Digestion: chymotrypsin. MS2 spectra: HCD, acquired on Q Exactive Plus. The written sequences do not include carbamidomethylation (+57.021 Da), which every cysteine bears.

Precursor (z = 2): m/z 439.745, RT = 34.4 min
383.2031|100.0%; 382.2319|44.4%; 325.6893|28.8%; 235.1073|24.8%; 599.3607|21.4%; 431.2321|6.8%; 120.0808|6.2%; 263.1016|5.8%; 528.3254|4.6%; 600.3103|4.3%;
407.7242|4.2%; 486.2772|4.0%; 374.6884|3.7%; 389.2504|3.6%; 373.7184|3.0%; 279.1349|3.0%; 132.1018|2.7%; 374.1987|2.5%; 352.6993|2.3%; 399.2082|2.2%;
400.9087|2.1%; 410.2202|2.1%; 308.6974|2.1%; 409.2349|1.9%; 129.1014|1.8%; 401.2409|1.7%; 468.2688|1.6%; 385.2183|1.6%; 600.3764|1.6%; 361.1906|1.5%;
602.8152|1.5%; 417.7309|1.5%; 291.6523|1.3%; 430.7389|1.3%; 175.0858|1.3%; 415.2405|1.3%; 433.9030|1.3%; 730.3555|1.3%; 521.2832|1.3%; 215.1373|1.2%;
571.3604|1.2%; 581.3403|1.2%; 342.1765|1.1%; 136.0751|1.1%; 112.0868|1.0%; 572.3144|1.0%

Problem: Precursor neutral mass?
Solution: Taking the proton mass 1.00728 off the m/z and then multiplying by 2 gives 877.475 Da.

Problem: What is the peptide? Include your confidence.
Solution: DFARTRL (95%)

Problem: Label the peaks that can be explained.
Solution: 132.10 y1 +L | 389.25 y3 +TR | 308.70 y5²⁺ +AR | 382.23 y6²⁺ +F | 263.10 b2 +DF | 374.20 b6²⁺ | 528.33 y4-NH3 | 599.36 y5-NH3 | 373.72 y6-NH3²⁺ | 730.36 b6-NH3 | 235.11 a2 | 430.74 precursor-H2O²⁺ | 431.23 precursor-NH3²⁺ | 112.09 immonium R-NH3 | 120.08 immonium F